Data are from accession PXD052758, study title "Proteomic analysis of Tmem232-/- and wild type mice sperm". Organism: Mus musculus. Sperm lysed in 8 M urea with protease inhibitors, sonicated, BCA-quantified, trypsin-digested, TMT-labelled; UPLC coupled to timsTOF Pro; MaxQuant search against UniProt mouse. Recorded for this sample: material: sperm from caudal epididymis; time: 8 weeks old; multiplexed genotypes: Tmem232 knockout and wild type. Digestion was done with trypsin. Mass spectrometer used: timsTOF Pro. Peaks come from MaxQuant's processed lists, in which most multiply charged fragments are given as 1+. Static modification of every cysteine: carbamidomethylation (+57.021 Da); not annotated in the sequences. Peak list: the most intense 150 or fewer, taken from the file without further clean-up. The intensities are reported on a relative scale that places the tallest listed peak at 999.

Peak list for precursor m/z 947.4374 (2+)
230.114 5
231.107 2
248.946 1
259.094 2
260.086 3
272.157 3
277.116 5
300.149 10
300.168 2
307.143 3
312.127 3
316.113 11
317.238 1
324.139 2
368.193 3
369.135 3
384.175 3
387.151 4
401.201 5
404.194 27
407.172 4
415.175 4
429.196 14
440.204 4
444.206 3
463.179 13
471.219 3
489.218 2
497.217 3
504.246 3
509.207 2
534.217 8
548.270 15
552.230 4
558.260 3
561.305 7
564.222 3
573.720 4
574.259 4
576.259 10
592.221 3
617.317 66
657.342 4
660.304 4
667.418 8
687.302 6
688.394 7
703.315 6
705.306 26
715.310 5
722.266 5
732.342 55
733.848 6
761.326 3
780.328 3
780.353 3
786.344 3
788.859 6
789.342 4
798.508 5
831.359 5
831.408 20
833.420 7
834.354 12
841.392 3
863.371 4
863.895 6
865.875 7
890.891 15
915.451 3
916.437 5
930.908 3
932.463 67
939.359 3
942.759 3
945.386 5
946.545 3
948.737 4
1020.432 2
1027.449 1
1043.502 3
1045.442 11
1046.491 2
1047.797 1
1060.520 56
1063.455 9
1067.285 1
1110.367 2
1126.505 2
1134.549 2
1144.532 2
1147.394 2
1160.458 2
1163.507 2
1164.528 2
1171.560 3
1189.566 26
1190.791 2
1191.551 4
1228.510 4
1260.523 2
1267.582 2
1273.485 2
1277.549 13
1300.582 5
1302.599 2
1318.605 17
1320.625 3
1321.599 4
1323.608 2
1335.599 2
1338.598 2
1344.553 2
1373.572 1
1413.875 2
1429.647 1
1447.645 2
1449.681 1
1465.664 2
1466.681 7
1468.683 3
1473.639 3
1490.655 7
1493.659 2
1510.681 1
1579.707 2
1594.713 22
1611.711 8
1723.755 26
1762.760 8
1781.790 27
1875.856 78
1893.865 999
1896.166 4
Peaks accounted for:
272.16	a3
300.15	b3
307.14	y2
316.11	int(GEE)
387.15	int(EEQ)
401.20	a4
404.19	y3
429.20	b4
444.21	int(QTVD)
463.18	int(GEEF)
534.22	int(FEEQ)
548.27	a5
558.26	b5-18
576.26	b5
617.32	y5
687.30	b6-18
705.31	b6
715.31	y6-17
732.34	y6
788.86	y13-18^2+
789.34	y13-17^2+
831.41	y7
834.35	b7
865.88	b15-17^2+
890.89	y15^2+
932.46	y8
945.39	b8-17
1043.50	y9-17
1045.44	b9-18
1060.52	y9
1063.46	b9
1171.56	y10-18
1189.57	y10
1260.52	b11-17
1277.55	b11
1300.58	y11-18
1318.61	y11
1447.65	y12-18
1465.66	y12
1473.64	b13-17
1490.66	b13
1594.71	y13
1723.76	y14
1762.76	y15-18
1893.87	prec
Suggested sequence: IGEEFEEQTVDGRPCK (prob. 0.99)
PTMs: only the fixed ones
Monoisotopic mass: 1892.8574 Da
Mass error: +1.5 ppm
Explained intensity: 81%
Cleavages seen: 13 of 15
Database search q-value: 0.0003
Order not shown by the fragments: G12-R13, C15-K16